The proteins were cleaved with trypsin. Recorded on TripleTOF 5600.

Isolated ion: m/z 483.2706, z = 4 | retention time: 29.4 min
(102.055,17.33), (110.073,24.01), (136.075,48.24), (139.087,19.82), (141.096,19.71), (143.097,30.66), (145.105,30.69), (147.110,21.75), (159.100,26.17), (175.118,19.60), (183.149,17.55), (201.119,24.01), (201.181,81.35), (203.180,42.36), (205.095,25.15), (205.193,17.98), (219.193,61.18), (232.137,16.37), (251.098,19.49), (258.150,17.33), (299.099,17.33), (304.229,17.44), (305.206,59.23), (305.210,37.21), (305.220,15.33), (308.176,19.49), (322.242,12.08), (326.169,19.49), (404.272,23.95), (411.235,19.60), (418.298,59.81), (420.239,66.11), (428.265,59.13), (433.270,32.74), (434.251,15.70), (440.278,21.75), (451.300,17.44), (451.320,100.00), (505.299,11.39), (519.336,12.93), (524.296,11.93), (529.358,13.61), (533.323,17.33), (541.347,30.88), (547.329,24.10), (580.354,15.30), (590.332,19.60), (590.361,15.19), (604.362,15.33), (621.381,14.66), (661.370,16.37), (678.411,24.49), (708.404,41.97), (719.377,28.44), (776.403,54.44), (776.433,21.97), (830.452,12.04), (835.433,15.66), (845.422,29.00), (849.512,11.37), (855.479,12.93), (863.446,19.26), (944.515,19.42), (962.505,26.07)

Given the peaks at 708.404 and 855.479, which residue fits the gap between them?
The residue matching the gap of 147.075 is phenylalanine (F), residue mass 147.068.

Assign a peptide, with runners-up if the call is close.
(+304.21)-LEGDGSVLFGAEK(+304.21)
P(correct): 99%

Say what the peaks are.
451.32 = y(1), 580.35 = y(2), 708.40 = y(4), 855.48 = y(5), 418.30 = b(1), 547.33 = b(2), 604.36 = b(3), 719.38 = b(4), 776.40 = b(5), 863.45 = b(6), 962.51 = b(7), 845.42 = b(6)-H2O, 944.52 = b(7)-H2O, 519.34 = a(2), 835.43 = a(6), 102.06 = immonium E, 305.21 = cleaved tag